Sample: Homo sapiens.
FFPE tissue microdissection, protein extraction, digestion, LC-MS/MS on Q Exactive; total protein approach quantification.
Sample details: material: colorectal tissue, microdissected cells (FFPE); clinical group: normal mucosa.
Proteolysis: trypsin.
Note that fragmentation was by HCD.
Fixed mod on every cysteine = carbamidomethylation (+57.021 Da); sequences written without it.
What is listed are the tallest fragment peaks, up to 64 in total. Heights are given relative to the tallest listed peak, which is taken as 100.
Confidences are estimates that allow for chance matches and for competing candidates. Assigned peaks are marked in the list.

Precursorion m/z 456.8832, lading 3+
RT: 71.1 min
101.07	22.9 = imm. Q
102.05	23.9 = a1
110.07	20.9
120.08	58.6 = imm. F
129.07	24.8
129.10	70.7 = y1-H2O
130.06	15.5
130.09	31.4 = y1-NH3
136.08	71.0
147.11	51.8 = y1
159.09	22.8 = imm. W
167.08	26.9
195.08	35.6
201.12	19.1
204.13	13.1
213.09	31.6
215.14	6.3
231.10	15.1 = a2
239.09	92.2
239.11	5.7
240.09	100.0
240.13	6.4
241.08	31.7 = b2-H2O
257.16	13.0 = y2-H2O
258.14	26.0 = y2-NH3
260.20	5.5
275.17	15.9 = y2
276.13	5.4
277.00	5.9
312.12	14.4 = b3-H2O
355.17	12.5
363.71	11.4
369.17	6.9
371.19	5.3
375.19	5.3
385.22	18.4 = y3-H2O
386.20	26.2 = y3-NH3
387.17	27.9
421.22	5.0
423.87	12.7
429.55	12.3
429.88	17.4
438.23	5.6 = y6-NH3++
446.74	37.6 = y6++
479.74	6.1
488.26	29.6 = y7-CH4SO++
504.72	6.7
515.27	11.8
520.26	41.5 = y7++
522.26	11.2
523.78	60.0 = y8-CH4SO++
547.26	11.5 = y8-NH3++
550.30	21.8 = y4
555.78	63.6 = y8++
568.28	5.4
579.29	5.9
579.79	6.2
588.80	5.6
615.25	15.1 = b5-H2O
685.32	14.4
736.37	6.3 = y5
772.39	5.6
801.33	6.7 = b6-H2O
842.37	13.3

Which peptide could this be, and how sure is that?
EEAM[Oxidation]RWFQQK
Reliability: 99%

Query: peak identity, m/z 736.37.
Ion: y5. m/z: 736.37. Corresponds to the last 5 residues (WFQQK), charge 1+.

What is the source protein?
Large ribosomal subunit protein uL5 (RPL11, P62913), residues 160 to 169.